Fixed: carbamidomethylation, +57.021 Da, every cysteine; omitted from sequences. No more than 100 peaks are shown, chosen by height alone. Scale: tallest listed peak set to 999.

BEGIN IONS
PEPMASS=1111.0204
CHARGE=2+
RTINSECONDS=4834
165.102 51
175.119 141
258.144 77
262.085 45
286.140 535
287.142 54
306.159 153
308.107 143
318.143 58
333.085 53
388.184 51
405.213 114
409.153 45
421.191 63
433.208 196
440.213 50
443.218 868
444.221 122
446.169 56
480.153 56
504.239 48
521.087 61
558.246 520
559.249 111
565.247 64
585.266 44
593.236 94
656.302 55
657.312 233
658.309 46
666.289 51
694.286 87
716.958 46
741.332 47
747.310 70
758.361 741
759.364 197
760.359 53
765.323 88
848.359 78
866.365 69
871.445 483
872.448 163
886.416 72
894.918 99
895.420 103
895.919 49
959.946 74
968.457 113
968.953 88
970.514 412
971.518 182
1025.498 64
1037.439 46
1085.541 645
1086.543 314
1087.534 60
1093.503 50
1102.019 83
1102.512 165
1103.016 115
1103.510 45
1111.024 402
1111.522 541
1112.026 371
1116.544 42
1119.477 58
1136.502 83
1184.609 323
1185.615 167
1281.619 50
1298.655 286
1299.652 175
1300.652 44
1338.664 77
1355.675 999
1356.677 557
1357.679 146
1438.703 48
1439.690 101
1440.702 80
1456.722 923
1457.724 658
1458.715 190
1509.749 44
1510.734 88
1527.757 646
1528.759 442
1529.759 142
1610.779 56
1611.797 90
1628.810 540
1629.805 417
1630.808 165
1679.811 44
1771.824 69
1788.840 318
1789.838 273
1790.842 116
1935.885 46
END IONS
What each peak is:
y1 +R	175.119
y2 +M	306.159
y3 +H	443.218
y4 +D	558.246
y5 +V	657.312
y6 +T	758.361
y7 +I	871.445
y8 +V	970.514
y9 +D	1085.541
y10 +V	1184.609
y11 +N	1298.655
y12 +G	1355.675
y13 +T	1456.722
y14 +A	1527.757
y15 +T	1628.810
y16 +C	1788.840
y16++	894.918
y17++ +F	968.457
b3 +GDI	286.140
b4 +F	433.208
b5 +C	593.236
b6 +T	694.286
b7 +A	765.323
b8 +T	866.365
b10 +GN	1037.439
b11 +V	1136.502
y6-NH3	741.332
y11-NH3	1281.619
y13-H2O	1438.703
y13-NH3	1439.690
y14-H2O	1509.749
y14-NH3	1510.734
y16-NH3	1771.824
y16-NH3++	886.416
y17-NH3++	959.946
b7-H2O	747.310
b8-H2O	848.359
b11-NH3	1119.477
a3	258.144
a4	405.213
a5	565.247
a6	666.289
precursor-H2O++	1102.019
precursor-NH3++	1102.512
precursor++	1111.024
int CT	262.085
int FC	308.107
int FCT	409.153
int IFC	421.191
b3 iso1	287.142
y3 iso1	444.221
y4 iso1	559.249
y6 iso1	759.364
y7 iso1	872.448
y16++ iso1	895.420
y16++ iso2	895.919
y17++ iso1	968.953
y8 iso1	971.518
y9 iso1	1086.543
precursor-NH3++ iso1	1103.016
precursor-NH3++ iso2	1103.510
precursor++ iso1	1111.522
precursor++ iso2	1112.026
y10 iso1	1185.615
y11 iso1	1299.652
y11 iso2	1300.652
y12 iso1	1356.677
y12 iso2	1357.679
y13-NH3 iso1	1440.702
y13 iso1	1457.724
y13 iso2	1458.715
y14 iso1	1528.759
y14 iso2	1529.759
y15 iso1	1629.805
y15 iso2	1630.808
y16 iso1	1789.838
y16 iso2	1790.842
Assignment: GDIFCTATGNVDVITVDHMR
Probability: 99%
Monoisotopic mass: 2220.0303 Da | Precursor error: -1.8 ppm | Bond coverage: 17 of 19 | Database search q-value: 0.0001 | Source protein: Adenosylhomocysteinase (ahcY, A0ABX6EJY7)

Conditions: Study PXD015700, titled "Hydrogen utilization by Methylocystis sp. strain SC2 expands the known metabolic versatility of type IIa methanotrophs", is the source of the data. Organism(s): Methylocystis hydrogenophila. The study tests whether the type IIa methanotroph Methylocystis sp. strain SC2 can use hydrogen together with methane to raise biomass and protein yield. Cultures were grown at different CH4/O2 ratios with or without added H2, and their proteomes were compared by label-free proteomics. Sample details: strain: SC2; material: cells. Proteins were subjected to digestion with trypsin. What were the spectra measured on? Q Exactive.